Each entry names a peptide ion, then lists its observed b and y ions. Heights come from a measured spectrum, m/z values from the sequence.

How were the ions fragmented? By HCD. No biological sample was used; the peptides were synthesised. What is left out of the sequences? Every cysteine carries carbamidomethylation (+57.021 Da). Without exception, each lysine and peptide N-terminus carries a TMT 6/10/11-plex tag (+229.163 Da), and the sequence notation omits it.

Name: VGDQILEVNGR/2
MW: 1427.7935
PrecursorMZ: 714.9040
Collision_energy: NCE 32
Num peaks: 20
175.119 260 y(1)
232.140 90 y(2)
329.239 380 b(1)
346.183 110 y(3)
386.260 80 b(2)
445.252 340 y(4)
501.287 999 b(3)
574.294 110 y(5)
629.346 350 b(4)
687.378 150 y(6)
742.430 450 b(5)
800.462 120 y(7)
855.514 270 b(6)
928.521 899 y(8)
984.556 569 b(7)
1043.548 90 y(9)
1083.625 160 b(8)
1100.569 689 y(10)
1197.668 70 b(9)
1254.689 160 b(10)

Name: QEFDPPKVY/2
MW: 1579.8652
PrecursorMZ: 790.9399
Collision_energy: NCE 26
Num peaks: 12
358.229 40 b(1)
487.271 60 b(2)
634.340 30 b(3)
638.407 20 y(3)
650.869 60 b(7)++
700.403 140 b(8)++
735.460 30 y(4)
749.367 949 b(4)
832.513 999 y(5)
947.540 20 y(6)
1094.608 30 y(7)
1223.651 30 y(8)

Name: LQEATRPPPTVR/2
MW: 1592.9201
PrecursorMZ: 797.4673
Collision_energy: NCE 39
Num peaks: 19
175.119 969 y(1)
274.187 120 y(2)
343.254 470 b(1)
464.774 80 b(6)++
471.313 300 b(2)
472.288 70 y(4)
497.793 140 y(9)++
562.315 90 y(10)++
569.341 80 y(5)
600.355 400 b(3)
626.344 50 y(11)++
660.877 140 b(10)++
666.393 999 y(6)
671.393 330 b(4)
710.411 120 b(11)++
772.440 150 b(5)
928.541 350 b(6)
994.579 50 y(9)
1419.816 240 b(11)

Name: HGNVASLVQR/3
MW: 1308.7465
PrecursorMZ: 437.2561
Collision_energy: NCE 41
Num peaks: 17
175.119 420 y(1)
184.118 519 b(1)++
212.629 180 b(2)++
269.650 959 b(3)++
303.178 150 y(2)
319.185 90 b(4)++
367.229 320 b(1)
402.246 290 y(3)
424.251 350 b(2)
515.330 160 y(4)
538.294 999 b(3)
602.362 549 y(5)
637.362 70 b(4)
673.399 290 y(6)
708.399 30 b(5)
772.468 20 y(7)
795.431 10 b(6)

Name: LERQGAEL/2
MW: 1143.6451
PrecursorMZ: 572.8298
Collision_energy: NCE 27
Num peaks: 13
132.102 50 y(1)
261.145 70 y(2)
343.254 100 b(1)
378.732 70 b(4)++
407.243 40 b(5)++
442.761 130 b(6)++
472.297 140 b(2)
507.283 999 b(7)++
517.262 60 y(5)
628.398 110 b(3)
673.363 160 y(6)
802.405 70 y(7)
884.515 30 b(6)

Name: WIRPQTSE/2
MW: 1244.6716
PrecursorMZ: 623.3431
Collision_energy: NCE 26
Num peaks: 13
148.060 210 y(1)
235.092 539 y(2)
336.140 190 y(3)
391.747 110 b(4)++
416.250 549 b(1)
455.777 250 b(5)++
506.301 470 b(6)++
529.334 310 b(2)
549.817 999 b(7)++
561.251 689 y(5)
685.435 330 b(3)
717.353 130 y(6)
830.437 300 y(7)

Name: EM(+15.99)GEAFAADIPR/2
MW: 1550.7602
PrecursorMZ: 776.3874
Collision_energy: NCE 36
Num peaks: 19
175.119 200 y(1)
272.172 260 y(2)
359.213 230 b(1)
385.256 999 y(3)
500.283 30 y(4)
506.248 20 b(2)
571.320 20 y(5)
642.357 40 y(6)
692.312 50 b(4)
763.349 80 b(5)
789.425 40 y(7)
860.462 100 y(8)
910.418 40 b(6)
981.455 30 b(7)
989.505 30 y(9)
1046.526 120 y(10)
1052.492 10 b(8)
1167.519 150 b(9)
1280.603 20 b(10)

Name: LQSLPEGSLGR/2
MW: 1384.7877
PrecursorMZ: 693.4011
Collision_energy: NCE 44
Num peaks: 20
175.119 589 y(1)
232.140 170 y(2)
343.254 739 b(1)
345.224 110 y(3)
358.190 10 y(7)++
432.257 70 y(4)
471.313 739 b(2)
489.278 829 y(5)
522.278 20 y(10)++
558.345 999 b(3)
618.321 50 y(6)
671.429 689 b(4)
715.373 529 y(7)
828.457 120 y(8)
897.524 110 b(6)
915.489 230 y(9)
954.546 80 b(7)
1041.578 90 b(8)
1043.548 210 y(10)
1211.683 100 b(10)